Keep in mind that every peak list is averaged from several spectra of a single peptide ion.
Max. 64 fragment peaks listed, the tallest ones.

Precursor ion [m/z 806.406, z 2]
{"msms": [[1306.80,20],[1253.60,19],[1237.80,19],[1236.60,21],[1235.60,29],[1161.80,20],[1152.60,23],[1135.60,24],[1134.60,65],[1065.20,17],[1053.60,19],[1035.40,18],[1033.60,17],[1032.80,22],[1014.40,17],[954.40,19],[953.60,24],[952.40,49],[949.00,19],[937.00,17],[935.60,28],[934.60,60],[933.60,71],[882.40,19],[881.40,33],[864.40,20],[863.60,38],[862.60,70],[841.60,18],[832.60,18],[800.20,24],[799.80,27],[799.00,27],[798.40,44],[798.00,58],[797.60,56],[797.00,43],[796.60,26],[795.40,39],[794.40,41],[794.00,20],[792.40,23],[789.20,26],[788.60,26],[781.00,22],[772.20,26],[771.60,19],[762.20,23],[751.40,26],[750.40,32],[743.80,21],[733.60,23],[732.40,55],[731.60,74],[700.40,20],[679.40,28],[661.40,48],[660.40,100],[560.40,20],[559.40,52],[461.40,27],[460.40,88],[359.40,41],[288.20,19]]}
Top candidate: YSAEEVAMATVTALR
Chance of being right: 99%
Modified residues: none
Elemental formula: C69H114N18O24S
Calculated monoisotopic mass: 1610.7974 Da
Protein's organism: Danio rerio
Stretches of unproven order: Y1-E4, L14-R15
What each peak is: 288.20 is y2, 359.40 is y3, 460.40 is y4, 461.40 is y4+i, 559.40 is y5, 560.40 is y5+i, 660.40 is y6, 661.40 is y6+i, 679.40 is b6, 731.60 is y7, 750.40 is b7, 797.60 is precursor-H2O²⁺, 862.60 is y8, 863.60 is y8+i, 881.40 is b8, 882.40 is b8+i, 933.60 is y9, 952.40 is b9, 953.60 is b9+i, 1032.80 is y10, 1053.60 is b10, 1134.60 is b11-H2O, 1135.60 is b11-H2O+i, 1152.60 is b11, 1161.80 is y11, 1235.60 is b12-H2O, 1236.60 is b12-H2O+i, 1253.60 is b12

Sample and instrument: Taxonomy: Danio rerio. How were the ions fragmented? By CID. Fragments were measured at unit resolution, so match them within 0.5 m/z.